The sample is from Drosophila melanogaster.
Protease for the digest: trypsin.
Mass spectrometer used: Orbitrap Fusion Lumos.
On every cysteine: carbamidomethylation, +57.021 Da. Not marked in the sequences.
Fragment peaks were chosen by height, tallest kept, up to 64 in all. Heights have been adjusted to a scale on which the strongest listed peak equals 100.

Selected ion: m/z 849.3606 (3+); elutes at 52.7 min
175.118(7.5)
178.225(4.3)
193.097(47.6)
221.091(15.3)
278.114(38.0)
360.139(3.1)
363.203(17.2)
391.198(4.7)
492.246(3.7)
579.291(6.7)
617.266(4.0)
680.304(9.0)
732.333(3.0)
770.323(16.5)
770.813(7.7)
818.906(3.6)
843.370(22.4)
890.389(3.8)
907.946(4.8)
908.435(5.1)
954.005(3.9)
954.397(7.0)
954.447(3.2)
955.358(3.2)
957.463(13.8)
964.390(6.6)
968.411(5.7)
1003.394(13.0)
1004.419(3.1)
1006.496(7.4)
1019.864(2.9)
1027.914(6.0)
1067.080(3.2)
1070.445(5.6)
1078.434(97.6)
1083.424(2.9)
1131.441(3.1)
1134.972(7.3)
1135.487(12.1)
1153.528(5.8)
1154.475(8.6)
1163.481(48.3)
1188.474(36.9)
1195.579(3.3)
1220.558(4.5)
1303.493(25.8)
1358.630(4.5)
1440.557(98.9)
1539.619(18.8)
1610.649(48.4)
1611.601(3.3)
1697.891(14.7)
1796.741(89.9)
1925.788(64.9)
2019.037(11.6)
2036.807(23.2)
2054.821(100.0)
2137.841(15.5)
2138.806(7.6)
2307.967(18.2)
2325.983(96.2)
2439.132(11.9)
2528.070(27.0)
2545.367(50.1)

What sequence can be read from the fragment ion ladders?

The 3+ precursor at m/z 849.3606 corresponds to a neutral mass of 2545.060 Da.

y ions in order from the C-terminus, measured from water plus a proton (19.018):
y1 175.118: +156.100 = R
y 680.304: +505.186 = a stretch of undetermined residues
y 843.370: +163.066 = Y
y 1003.394: +160.024 = C(+57.02)
y 1131.441: +128.047 = Q
y 1188.474: +57.033 = G
y 1303.493: +115.019 = D
y 1440.557: +137.064 = H
y 1539.619: +99.062 = V
y 1610.649: +71.030 = A
y 1796.741: +186.092 = W
y 1925.788: +129.047 = E
y 2054.821: +129.033 = E
y 2325.983: +271.162 = a stretch of undetermined residues
The whole peptide (MH+) lies 220.08 above the last y ion, matching a gap that may be G + Y (this step gives no order)

b series | from N-terminus | start H+ (1.007):
b2 221.091: +220.084 = a gap that may be G + Y (this step gives no order)
b3 278.114: +57.023 = G
b4 391.198: +113.084 = L/I
b5 492.246: +101.048 = T

Together the steps give <220.084>GLTEEWAVHDGQCY<505.186>R, with each open stretch written as its mass. Leu and Ile weigh the same, so both are written L.

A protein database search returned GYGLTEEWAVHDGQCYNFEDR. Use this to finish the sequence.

GY accounts for the 220.084 gap (calc. 220.085).
NFED accounts for the 505.186 gap (calc. 505.181).
Its calculated mass is 2545.060 Da, and the precursor gives 2545.060.

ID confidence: 0.99
Fragment ions:
ion	m/z
y1	175.12
a2	193.10
b2	221.09
b3	278.11
int. TEE	360.14
a4	363.20
b4	391.20
b5	492.25
y5	680.30
b7-H2O	732.33
y12(2+)	770.32
y6	843.37
y15-H2O(2+)	954.40
y7	1003.39
y16(2+)	1027.91
y17(2+)	1078.43
y8	1131.44
y18(2+)	1134.97
y19-H2O(2+)	1154.48
y19(2+)	1163.48
y9	1188.47
y10	1303.49
y11	1440.56
y12	1539.62
y13	1610.65
y14	1796.74
y15	1925.79
y16-H2O	2036.81
y16	2054.82
y17-H2O	2137.84
y19-H2O	2307.97
y19	2325.98